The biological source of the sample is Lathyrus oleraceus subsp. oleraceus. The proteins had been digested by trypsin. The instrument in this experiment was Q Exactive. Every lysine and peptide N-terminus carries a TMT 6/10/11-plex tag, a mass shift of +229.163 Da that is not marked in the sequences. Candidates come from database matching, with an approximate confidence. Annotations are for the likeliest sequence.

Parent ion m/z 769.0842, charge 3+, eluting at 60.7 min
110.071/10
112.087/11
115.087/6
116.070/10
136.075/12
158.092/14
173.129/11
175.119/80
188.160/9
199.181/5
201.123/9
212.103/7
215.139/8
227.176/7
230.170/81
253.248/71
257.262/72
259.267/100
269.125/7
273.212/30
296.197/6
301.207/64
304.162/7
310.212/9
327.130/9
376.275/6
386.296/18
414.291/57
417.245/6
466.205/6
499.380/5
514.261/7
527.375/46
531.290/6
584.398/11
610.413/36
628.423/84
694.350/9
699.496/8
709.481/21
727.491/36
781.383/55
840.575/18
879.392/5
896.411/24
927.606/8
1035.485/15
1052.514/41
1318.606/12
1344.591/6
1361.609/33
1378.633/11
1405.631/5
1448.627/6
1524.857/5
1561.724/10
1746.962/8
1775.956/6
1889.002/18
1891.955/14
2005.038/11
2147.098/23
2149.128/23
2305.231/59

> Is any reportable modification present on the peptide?
Yes; deamidation on N12.

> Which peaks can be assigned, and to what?
112.087 [immonium R-NH3], 136.075 [immonium Y], 158.092 [y1-NH3], 173.129 [internal TV-CO], 175.119 [y1], 199.181 [internal IL-CO], 201.123 [internal TV], 212.103 [internal PN], 215.139 [internal LT], 227.176 [internal IL], 230.170 [tag ion], 273.212 [a1], 301.207 [b1], 304.162 [y2], 327.130 [internal PND], 386.296 [a2], 414.291 [b2], 417.245 [y3], 499.380 [a3], 514.261 [y4-NH3], 527.375 [b3], 531.290 [y4], 610.413 [b4-H2O], 628.423 [b4], 694.350 [y5], 699.496 [a5], 709.481 [b5-H2O], 727.491 [b5], 781.383 [y6], 840.575 [b6], 879.392 [y7-NH3], 896.411 [y7], 927.606 [b7], 1035.485 [y8-NH3], 1052.514 [y8], 1361.609 [y11-NH3], 1378.633 [y11], 1448.627 [y12-NH3], 1524.857 [b12], 1561.724 [y13-NH3], 1889.002 [b15], 1891.955 [y16], 2005.038 [y17], 2305.231 [precursor]

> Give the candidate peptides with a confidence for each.
AILTVLSPNDRN[Deamidated]SYNLER 0.99

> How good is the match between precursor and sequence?
Theoretical m/z = 769.0832, thus error = +1.3 ppm.